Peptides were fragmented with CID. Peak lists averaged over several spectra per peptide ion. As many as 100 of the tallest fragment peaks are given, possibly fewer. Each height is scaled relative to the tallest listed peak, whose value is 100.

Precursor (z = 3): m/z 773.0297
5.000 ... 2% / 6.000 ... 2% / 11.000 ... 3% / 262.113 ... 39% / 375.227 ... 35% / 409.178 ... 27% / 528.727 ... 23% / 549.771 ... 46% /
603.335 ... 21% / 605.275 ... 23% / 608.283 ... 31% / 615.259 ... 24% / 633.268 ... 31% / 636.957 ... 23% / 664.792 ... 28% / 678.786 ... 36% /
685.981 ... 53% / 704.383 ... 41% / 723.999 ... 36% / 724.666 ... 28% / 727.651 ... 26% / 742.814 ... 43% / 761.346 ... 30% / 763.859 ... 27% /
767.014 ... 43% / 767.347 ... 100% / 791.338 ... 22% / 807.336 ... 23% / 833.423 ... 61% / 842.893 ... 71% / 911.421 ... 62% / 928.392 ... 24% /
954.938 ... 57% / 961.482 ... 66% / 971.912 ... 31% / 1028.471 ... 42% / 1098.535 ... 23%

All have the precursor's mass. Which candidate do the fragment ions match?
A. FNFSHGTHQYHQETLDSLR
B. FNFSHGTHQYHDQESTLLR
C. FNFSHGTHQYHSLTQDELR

A = FNFSHGTHQYHQETLDSLR.

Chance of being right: 99%
Annotation: b2 (262.113), y3 (375.227), b3 (409.178), b9++ (528.727), y9++ (549.771), y5 (603.335), a5 (605.275), b5-H2O (615.259), b5 (633.268), y16+++ (636.957), b11++ (678.786), y17+++ (685.981), y6 (704.383), y18+++ (723.999), b12++ (742.814), y12++ (763.859), precursor-H2O+++ (767.014), precursor-NH3+++ (767.347), b7 (791.338), b13++ (807.336), y7 (833.423), y14++ (842.893), y15++ (911.421), b8 (928.392), y16++ (954.938), y8 (961.482), b16++ (971.912), y17++ (1028.471), y9 (1098.535)